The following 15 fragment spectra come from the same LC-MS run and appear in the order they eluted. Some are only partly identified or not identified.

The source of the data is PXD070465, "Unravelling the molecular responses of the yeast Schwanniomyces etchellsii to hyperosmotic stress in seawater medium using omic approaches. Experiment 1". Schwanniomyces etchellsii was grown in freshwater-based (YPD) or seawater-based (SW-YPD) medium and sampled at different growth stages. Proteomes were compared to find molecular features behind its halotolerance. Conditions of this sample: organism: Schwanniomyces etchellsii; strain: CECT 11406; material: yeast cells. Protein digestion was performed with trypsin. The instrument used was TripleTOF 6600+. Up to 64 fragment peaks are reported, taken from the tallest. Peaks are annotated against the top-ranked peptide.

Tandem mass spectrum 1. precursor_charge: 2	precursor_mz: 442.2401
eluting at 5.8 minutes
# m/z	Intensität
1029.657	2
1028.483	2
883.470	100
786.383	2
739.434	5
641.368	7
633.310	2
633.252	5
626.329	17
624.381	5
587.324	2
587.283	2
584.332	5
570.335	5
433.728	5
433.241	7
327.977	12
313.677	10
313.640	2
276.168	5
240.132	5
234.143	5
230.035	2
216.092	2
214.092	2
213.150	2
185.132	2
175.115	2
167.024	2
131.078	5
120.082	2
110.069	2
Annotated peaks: nothing assigned
Top hit: unassigned

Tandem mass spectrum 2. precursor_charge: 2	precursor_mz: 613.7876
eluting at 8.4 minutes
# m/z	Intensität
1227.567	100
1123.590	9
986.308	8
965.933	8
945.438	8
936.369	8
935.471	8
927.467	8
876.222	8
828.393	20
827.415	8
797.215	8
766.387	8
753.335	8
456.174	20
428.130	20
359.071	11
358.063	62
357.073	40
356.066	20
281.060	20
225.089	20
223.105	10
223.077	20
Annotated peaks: nothing assigned
Top hit: no peptide assigned

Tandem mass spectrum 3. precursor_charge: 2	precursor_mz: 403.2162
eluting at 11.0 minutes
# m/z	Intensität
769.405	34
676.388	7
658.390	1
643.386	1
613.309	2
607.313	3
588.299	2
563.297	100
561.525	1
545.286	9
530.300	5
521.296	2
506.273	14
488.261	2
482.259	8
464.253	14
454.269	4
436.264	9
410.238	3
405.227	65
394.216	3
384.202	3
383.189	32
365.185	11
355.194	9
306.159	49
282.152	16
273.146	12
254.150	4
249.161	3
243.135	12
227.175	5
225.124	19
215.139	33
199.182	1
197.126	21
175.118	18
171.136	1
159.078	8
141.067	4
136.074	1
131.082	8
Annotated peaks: 175.12 -> y1+, 306.16 -> y2+, 405.23 -> y3+, 506.27 -> y4+, 563.30 -> y5+, 282.15 -> y5++, 676.39 -> y6+, 243.14 -> b2+, 488.26 -> y4-H2O+, 545.29 -> y5-H2O+, 273.15 -> y5-H2O++, 225.12 -> b2-H2O+, 383.19 -> b4-H2O+, 482.26 -> b5-H2O+, 613.31 -> b6-H2O+, 215.14 -> a2+, 394.22 -> precursor-H2O++, 131.08 -> internal-GT-CO, 141.07 -> internal-GT-H2O, 159.08 -> internal-GT
Top hit: ELGTVMR - very likely
Mods: none | Intensity explained: 75%

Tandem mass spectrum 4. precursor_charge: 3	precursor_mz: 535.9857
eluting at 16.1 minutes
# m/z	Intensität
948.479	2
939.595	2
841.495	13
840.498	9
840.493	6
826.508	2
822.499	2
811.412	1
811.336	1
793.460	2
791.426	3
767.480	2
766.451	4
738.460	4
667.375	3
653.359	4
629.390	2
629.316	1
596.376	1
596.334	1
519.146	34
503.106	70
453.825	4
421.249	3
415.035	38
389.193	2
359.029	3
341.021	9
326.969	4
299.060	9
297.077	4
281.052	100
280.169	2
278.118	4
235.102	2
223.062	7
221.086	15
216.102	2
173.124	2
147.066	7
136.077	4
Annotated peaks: nothing assigned
Top hit: unidentified

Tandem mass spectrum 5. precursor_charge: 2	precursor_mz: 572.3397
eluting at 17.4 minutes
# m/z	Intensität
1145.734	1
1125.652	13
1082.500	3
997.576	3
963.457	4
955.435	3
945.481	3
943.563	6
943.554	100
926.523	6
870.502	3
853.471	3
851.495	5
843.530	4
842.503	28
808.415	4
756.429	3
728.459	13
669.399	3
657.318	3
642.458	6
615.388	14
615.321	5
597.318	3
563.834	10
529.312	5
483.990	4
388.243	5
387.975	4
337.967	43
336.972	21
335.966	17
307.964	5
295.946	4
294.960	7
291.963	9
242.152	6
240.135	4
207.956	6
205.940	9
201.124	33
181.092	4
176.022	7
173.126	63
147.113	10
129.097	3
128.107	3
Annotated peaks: 147.11 -> y1+, 615.39 -> y5+, 728.46 -> y6+, 842.50 -> y7+, 943.55 -> y8+, 201.12 -> b2+, 756.43 -> b7+, 997.58 -> b9+, 926.52 -> y8-NH3+, 851.50 -> b8-H2O+, 173.13 -> a2+, 563.83 -> precursor-NH3++, 242.15 -> internal-IQ
Top hit: TVTNLNIIQK - very likely
Mods: none | Intensity explained: 56%

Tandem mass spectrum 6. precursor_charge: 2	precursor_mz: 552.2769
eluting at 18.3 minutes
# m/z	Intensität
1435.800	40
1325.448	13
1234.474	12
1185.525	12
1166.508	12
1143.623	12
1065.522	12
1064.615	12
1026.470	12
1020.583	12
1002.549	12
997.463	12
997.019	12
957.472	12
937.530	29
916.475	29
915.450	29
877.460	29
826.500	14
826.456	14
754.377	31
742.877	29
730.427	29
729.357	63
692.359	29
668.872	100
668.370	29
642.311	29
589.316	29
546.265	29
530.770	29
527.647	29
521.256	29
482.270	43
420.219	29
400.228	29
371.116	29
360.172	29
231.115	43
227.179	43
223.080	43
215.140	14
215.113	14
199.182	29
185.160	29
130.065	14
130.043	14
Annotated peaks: nothing assigned
Top hit: no confident match

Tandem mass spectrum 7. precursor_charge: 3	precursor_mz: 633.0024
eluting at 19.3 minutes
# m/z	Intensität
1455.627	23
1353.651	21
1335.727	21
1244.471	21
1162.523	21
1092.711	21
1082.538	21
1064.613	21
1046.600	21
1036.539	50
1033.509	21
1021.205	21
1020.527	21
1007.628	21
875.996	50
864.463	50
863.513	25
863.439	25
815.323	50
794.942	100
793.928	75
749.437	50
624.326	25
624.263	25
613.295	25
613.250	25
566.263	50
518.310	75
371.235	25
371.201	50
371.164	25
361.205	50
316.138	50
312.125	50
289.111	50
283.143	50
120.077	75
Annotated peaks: nothing assigned
Top hit: no peptide assigned

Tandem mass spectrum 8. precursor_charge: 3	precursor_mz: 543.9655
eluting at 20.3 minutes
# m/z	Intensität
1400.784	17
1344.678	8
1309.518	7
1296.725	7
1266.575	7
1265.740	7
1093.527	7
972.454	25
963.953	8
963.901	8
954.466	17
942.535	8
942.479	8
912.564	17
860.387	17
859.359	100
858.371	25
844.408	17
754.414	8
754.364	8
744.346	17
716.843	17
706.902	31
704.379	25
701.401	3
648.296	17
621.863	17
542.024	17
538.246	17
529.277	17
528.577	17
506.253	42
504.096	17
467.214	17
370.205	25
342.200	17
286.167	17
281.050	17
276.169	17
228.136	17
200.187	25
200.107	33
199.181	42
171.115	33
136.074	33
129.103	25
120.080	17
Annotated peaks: nothing assigned
Top hit: no reliable match

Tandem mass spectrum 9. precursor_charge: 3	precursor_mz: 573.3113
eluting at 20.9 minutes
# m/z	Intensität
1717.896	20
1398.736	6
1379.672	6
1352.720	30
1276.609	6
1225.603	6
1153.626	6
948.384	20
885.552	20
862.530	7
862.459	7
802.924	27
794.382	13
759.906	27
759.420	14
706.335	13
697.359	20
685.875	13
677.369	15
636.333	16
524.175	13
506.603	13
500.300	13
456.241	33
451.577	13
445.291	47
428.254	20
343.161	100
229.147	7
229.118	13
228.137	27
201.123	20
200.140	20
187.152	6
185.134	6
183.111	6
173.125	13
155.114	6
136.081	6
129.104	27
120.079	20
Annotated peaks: 445.29 -> y4+, 885.55 -> y8+, 500.30 -> y9++, 685.88 -> y12++, 759.42 -> y13++, 802.92 -> y14++, 201.12 -> b2+, 129.10 -> y1-H2O+, 428.25 -> y4-NH3+, 1352.72 -> y12-H2O+, 677.37 -> y12-NH3++, 183.11 -> b2-H2O+, 120.08 -> F immonium
Top hit: ISFQQDNDVLLAARK - very likely
Mods: none | Intensity explained: 38%

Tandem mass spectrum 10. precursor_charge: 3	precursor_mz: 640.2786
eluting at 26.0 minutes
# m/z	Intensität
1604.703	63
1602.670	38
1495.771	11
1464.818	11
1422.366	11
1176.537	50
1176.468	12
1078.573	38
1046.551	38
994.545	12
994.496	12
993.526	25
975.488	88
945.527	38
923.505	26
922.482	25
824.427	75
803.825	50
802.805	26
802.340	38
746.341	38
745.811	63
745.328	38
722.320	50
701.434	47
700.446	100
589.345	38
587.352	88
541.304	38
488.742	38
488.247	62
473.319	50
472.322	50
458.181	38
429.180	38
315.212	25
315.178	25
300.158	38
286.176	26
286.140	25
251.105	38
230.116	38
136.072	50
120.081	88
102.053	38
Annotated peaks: nothing assigned
Top hit: not identified

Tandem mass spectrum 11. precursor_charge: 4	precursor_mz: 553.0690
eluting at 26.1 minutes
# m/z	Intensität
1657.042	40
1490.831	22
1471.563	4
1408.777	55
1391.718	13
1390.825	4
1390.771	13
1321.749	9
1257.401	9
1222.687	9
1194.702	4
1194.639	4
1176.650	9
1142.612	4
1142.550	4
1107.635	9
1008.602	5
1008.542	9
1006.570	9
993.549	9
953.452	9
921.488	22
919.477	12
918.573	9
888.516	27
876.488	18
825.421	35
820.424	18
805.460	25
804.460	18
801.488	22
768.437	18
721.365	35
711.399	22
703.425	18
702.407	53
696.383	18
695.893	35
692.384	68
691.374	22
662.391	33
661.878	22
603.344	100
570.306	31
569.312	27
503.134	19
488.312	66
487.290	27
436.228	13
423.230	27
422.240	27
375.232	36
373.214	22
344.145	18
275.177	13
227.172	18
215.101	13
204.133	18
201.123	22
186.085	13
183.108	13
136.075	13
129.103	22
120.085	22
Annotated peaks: nothing assigned
Top hit: no reliable match

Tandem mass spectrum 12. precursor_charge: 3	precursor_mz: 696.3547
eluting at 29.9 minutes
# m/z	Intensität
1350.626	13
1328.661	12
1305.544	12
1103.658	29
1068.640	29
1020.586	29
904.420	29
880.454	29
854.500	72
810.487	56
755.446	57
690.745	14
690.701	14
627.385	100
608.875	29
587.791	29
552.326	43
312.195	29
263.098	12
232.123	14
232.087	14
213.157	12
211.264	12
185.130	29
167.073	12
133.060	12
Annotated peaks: nothing assigned
Top hit: no peptide assigned

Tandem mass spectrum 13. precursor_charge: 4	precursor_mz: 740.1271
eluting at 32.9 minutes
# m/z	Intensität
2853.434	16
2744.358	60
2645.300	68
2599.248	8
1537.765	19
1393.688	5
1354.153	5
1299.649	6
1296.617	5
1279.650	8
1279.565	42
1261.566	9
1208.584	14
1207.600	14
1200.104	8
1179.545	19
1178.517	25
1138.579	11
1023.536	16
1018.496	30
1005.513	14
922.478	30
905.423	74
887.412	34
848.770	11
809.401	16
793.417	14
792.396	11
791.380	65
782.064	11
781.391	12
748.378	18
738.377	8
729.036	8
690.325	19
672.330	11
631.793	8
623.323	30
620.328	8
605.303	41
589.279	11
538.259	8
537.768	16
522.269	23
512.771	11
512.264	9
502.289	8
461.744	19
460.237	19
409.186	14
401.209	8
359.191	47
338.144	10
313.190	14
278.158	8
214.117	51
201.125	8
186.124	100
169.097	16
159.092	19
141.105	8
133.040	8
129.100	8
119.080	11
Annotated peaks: 278.16 -> y2+, 748.38 -> y6+, 1537.77 -> y12+, 782.06 -> y19+++, 848.77 -> y21+++, 2645.30 -> y22+, 2744.36 -> y23+, 214.12 -> b2+, 313.19 -> b3+, 1018.50 -> b10-H2O+, 186.12 -> a2+
Top hit: NVVTEAGFFAIRDERDYIIQNDLMK - toss-up

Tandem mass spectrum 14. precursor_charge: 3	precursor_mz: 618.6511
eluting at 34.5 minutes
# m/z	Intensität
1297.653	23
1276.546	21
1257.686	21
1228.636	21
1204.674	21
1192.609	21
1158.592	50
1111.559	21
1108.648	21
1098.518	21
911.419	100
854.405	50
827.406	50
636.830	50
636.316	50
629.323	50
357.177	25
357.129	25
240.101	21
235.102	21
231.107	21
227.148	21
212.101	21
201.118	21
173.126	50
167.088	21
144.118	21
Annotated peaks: nothing assigned
Top hit: no peptide assigned

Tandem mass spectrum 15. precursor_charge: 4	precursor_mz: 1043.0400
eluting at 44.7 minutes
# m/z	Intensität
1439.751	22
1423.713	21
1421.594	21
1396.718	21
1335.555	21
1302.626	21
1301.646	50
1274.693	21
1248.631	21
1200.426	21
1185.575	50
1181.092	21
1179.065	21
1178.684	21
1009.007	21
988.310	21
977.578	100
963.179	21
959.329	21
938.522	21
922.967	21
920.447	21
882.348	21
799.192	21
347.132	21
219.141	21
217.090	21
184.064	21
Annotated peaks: nothing assigned
Top hit: unknown